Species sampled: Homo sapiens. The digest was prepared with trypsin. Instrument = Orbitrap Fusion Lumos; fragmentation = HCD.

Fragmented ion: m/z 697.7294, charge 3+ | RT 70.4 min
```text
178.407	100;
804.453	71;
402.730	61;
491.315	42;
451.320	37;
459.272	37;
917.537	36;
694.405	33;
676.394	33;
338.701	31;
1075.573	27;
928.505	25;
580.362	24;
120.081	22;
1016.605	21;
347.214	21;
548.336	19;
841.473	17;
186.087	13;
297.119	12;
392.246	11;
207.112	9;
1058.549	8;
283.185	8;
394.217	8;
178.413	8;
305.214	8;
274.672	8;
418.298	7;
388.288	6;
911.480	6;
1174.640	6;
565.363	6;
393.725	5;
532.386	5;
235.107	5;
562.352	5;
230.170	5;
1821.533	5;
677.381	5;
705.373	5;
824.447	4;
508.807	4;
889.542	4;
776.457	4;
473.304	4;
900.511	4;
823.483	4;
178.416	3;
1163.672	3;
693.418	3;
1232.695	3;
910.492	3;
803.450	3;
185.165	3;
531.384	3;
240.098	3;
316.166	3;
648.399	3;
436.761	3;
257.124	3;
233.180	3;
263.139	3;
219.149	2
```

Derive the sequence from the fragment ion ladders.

The precursor at m/z 697.7294 with charge 3+ has a neutral mass of 2090.166 Da.

y series (read from the C-terminus; start 19.018, water plus a proton):
y1 451.320: +432.302 = K(+304.21)
y2 580.362: +129.042 = E
y3 694.405: +114.043 = N
y4 841.473: +147.068 = F
y5 928.505: +87.032 = S
y6 1075.573: +147.068 = F
y7 1174.640: +99.067 = V
Interval from the last y ion to the full peptide (MH+): 916.53 = an unread stretch

b series, read from the N-terminus, beginning at a proton (1.007):
b1 392.246: +391.239 = S with the terminal +304.21
b2 491.315: +99.069 = V
b3 548.336: +57.021 = G
b4 676.394: +128.058 = Q
b5 804.453: +128.059 = Q
b6 917.537: +113.084 = L/I
b7 1016.605: +99.068 = V
b8 1163.672: +147.067 = F

The spectrum is assigned to [+304.2071]-SVGQQLVFSFNEK[+304.2071], calculated mass 2090.166 Da. Note that the steps do not separate L from I.

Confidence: 0.99
Fragment assignments: 120.081 imm F; 186.087 internal-GQ; 207.112 internal-FS-CO; 235.107 internal-FS; 257.124 internal-QQ; 305.214 whole tag; 338.701 y3-H2O²⁺; 392.246 b1; 451.320 y1; 473.304 b2-H2O; 491.315 b2; 548.336 b3; 562.352 y2-H2O; 580.362 y2; 648.399 a4; 676.394 b4; 677.381 y3-NH3; 694.405 y3; 776.457 a5; 804.453 b5; 824.447 y4-NH3; 841.473 y4; 889.542 a6; 900.511 b6-NH3; 910.492 y5-H2O; 911.480 y5-NH3; 917.537 b6; 928.505 y5; 1016.605 b7; 1058.549 y6-NH3; 1075.573 y6; 1163.672 b8; 1174.640 y7; 1232.695 b9-H2O